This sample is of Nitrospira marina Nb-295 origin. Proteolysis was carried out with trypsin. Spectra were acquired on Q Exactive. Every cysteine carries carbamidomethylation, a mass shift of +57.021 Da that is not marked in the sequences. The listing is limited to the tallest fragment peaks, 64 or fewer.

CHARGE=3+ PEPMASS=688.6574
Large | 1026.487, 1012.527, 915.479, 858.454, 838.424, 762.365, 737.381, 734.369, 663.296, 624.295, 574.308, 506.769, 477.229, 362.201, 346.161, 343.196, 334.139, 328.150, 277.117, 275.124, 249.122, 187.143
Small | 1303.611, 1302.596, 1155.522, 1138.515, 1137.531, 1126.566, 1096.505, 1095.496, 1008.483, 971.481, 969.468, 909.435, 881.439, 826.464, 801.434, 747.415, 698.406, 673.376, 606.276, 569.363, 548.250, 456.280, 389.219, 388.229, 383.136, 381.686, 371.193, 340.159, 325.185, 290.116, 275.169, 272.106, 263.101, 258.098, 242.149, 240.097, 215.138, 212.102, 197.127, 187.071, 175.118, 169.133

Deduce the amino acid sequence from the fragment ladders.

With a charge of 3+, the precursor at m/z 688.6574 amounts to 2062.950 Da as a neutral molecule.

y ladder (C-terminus first), start = water + proton (19.018):
y(n) 275.169: +256.151 = a gap consistent with K + Q
y(n) 362.201: +87.032 = S
y(n) 477.229: +115.028 = D
y(n) 624.295: +147.066 = F
y(n) 737.381: +113.086 = L/I
y(n) 838.424: +101.043 = T
y(n) 969.468: +131.044 = M
y(n) 1026.487: +57.019 = G
y(n) 1155.522: +129.035 = E
y(n) 1302.596: +147.074 = F
MH+ minus the last y ion: 761.36 = an unresolved gap

The b series goes from the N-terminus, and its starting value is a proton (1.007):
b2 275.124: +274.117 = perhaps H + H
b3 346.161: +71.037 = A
b5 606.276: +260.115 = a gap consistent with L/I + M(+15.99), or P + Y
b6 663.296: +57.020 = G
b7 762.365: +99.069 = V
b8 909.435: +147.070 = F
b(n) 1095.496: +186.061 = a gap consistent with W, or A + D, or E + G

These singly charged ions give only part of the sequence: [274.117]A[260.115]GVFEGMTLFDS[256.151]. L stands for leucine or isoleucine, which have the same mass.

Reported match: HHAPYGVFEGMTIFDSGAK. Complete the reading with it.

274.117: HH, 274.118 by calculation
260.115: PY, 260.116 by calculation
256.151: GAK, 256.154 by calculation
Calculated mass 2062.957 Da; observed 2062.950 Da.

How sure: 99%
Ions assigned:
mz,ion
187.071,internal-EG
187.143,internal-TI-CO
197.127,internal-TI-H2O
215.138,internal-TI
249.122,internal-FE-CO
263.101,internal-FD
272.106,internal-GMT-H2O
275.124,b2
275.169,y3
277.117,internal-FE
290.116,internal-GMT
328.150,b3-H2O
334.139,internal-FEG
346.161,b3
362.201,y4
381.686,b7++
477.229,y5
548.250,b10++
606.276,b5
624.295,y6
663.296,b6
734.369,a7
737.381,y7
762.365,b7
838.424,y8
881.439,a8
909.435,b8
969.468,y9
1008.483,y10-H2O
1026.487,y10
1095.496,b10
1096.505,b10 iso1
1155.522,y11
1302.596,y12
1303.611,y12 iso1